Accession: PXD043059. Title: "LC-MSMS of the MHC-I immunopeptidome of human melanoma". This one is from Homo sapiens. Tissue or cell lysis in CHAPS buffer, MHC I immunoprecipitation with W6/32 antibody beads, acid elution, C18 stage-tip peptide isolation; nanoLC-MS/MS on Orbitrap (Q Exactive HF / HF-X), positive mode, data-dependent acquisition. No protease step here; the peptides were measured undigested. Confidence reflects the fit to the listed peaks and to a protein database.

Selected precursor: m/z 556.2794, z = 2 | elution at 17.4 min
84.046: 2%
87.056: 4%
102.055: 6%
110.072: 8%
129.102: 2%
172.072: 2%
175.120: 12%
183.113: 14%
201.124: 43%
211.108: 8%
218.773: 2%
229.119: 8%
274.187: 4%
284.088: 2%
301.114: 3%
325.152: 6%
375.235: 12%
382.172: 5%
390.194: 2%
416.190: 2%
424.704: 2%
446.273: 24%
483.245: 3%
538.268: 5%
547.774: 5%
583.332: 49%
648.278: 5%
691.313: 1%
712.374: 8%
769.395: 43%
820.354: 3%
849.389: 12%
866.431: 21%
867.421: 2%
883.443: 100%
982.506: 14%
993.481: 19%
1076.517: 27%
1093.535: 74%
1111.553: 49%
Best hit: EVNGEHATVR
How sure: 99%
Mods: none
Theoretical neutral mass: 1110.5418 Da
Intensity explained: 68%
Bond coverage: 9 of 9
Residues the ladder does not order: none
Peak identities: 175.12 (y1 +R); 274.19 (y2 +V); 375.24 (y3 +T); 446.27 (y4 +A); 583.33 (y5 +H); 712.37 (y6 +E); 769.40 (y7 +G); 883.44 (y8 +N); 982.51 (y9 +V); 229.12 (b2 +EV); 483.25 (y9-NH3^2); 211.11 (b2-H2O); 325.15 (b3-H2O); 382.17 (b4-H2O); 648.28 (b6-H2O); 820.35 (b8-H2O); 102.06 (a1); 201.12 (a2); 1111.55 (parent); 172.07 (internal NG); 301.11 (internal NGE); 84.05 (imm E-H2O); 87.06 (imm N); 110.07 (imm H)